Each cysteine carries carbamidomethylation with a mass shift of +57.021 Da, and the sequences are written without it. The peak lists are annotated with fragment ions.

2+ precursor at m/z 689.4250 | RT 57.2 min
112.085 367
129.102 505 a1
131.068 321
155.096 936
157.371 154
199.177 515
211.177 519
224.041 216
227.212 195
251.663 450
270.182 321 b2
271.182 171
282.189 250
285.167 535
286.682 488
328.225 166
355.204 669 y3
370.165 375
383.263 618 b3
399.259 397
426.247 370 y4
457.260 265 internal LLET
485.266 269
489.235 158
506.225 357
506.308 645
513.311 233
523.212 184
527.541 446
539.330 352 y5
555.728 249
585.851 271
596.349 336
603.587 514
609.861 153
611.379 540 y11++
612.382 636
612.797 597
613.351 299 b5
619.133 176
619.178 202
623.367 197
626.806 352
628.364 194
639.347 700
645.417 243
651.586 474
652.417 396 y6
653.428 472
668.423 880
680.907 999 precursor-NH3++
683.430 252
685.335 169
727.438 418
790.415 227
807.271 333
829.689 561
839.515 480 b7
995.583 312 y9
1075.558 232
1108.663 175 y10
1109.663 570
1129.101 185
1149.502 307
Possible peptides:
  [+43.0058]-ILLETLLLAAHK | fairly high
Intensity explained: 26%
Source protein: Glucokinase regulatory protein (GCKR, Q14397)
Residues: 268-279
Organism: Homo sapiens
Order not fixed by the main ion series: E4-T5, A10-K12

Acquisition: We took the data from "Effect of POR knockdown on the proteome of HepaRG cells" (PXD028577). Sample from Homo sapiens. The sample: strain: HepaRG; material: differentiated HepaRG cells; genotype: vector control. Enzyme: trypsin. Instrument: 6550 iFunnel Q-TOF LC/MS.